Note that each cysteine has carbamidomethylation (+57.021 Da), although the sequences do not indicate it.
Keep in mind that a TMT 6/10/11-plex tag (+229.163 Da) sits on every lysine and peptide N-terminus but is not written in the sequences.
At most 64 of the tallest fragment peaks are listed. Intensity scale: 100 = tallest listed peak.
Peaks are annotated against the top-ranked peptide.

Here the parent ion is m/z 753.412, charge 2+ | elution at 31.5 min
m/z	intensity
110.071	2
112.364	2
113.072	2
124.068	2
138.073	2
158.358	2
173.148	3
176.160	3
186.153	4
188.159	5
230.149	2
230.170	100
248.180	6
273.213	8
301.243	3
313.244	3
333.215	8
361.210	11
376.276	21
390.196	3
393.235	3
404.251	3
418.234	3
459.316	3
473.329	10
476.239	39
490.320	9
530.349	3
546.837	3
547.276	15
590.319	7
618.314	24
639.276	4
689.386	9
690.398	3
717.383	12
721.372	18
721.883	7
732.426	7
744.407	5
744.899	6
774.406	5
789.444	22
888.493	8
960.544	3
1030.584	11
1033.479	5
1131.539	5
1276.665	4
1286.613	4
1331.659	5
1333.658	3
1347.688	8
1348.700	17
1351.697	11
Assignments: 230.170 [whole tag], 333.215 [a1+], 361.210 [b1+], 376.276 [y1+], 476.239 [b2+], 490.320 [y2+], 547.276 [b3+], 590.319 [a4+], 618.314 [b4+], 689.386 [a5+], 717.383 [b5+], 732.426 [y4+], 744.407 [p-H2O++], 744.899 [p-NH3++], 774.406 [b6+], 789.444 [y5+], 1030.584 [y8+]
Candidate: MDAAVGNQNK
Reliability: 0.99
Mods: only the fixed ones | Intensity explained: 63% | Backbone bonds with an ion: 8 of 9 | Taxon: Mus musculus

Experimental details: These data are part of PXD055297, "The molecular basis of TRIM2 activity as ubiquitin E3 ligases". Organisms in this study: Homo sapiens and Mus musculus. The sample: method: TMT isobaric labelling, high pH reversed-phase fractionation, nanoLC-MS/MS DDA; fraction: fraction 11. Proteolysis: trypsin. The fragmentation method was HCD.